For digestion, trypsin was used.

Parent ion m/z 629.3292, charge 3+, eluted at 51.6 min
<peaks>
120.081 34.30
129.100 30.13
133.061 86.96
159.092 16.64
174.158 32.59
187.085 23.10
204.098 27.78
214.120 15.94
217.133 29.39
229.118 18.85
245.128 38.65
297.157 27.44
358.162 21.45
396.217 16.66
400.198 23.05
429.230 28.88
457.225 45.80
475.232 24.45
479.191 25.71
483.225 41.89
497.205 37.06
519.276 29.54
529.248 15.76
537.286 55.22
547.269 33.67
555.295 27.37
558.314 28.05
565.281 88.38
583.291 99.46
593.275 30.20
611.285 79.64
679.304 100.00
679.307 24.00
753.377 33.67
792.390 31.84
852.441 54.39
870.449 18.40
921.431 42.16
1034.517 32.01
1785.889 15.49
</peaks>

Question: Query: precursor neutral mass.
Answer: That works out to 1884.966 Da: (m/z − 1.00728) × 3.

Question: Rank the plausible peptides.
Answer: VEEVPAQVLELPYEDR [90%]

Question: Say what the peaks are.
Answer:
* 679.304 = y5
* 852.441 = b8
* 457.225 = b4
* 921.431 = y7
* 753.377 = b7
* 1034.517 = y8
* 792.390 = y6
* 297.157 = PAQ internal
* 358.162 = b3
* 229.118 = b2

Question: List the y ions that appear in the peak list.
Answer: y5, y6, y7 and y8.

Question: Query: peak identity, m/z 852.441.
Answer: m/z 852.441, ion b8, the first 8 residues (VEEVPAQV), charge 1+.

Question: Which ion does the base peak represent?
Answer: m/z 679.304 is assigned as y5, that is, the last 5 residues (PYEDR), charge 1+.

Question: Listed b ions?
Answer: b2, b3, b4, b7 and b8.